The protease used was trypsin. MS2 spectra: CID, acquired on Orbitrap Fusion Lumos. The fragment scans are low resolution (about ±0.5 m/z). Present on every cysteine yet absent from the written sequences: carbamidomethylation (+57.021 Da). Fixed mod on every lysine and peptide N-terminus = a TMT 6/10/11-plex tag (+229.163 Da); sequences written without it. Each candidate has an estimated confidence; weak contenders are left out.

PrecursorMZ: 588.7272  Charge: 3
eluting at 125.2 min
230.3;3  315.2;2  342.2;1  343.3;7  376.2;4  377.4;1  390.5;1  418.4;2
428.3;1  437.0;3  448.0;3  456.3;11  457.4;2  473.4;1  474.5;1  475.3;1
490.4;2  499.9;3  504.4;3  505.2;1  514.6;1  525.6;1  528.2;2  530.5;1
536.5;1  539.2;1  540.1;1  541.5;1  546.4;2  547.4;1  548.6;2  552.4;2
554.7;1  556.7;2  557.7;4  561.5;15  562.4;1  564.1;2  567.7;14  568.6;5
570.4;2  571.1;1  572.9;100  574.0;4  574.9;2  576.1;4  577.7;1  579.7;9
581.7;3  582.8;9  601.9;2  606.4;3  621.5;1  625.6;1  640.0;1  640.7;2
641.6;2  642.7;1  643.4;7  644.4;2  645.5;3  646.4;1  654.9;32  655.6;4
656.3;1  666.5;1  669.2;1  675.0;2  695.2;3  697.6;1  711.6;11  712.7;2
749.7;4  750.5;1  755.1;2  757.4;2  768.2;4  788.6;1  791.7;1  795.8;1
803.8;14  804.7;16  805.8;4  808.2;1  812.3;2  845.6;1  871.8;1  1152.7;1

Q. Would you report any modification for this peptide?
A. None to report.

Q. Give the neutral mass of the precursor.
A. Mass (neutral) 1763.160 Da, computed as (m/z − 1.00728) × 3.

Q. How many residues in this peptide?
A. The peptide has 10 residues.

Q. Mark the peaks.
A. 343.3 (b(1)) | 376.2 (y(1)) | 377.4 (y(1) isotope) | 456.3 (b(2)) | 504.4 (b(5)(2+)) | 557.7 (y(6)(2+)) | 561.5 (b(6)(2+)) | 582.8 (prec-H2O(3+)) | 606.4 (y(7)(2+)) | 643.4 (y(4)) | 644.4 (y(4) isotope) | 645.5 (b(8)(2+)) | 654.9 (y(8)(2+)) | 695.2 (b(9)(2+)) | 711.6 (y(9)(2+)) | 757.4 (y(5))

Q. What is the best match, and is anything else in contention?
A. LLPPKNPAVK
Confidence in the match: 99%

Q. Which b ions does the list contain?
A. b1, b2, b5, b6, b8 and b9.

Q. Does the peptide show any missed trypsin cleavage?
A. It contains 1, located after K5.

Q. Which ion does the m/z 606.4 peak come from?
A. m/z 606.4 corresponds to y(7)(2+), i.e. the last 7 residues (PKNPAVK), charge 2+.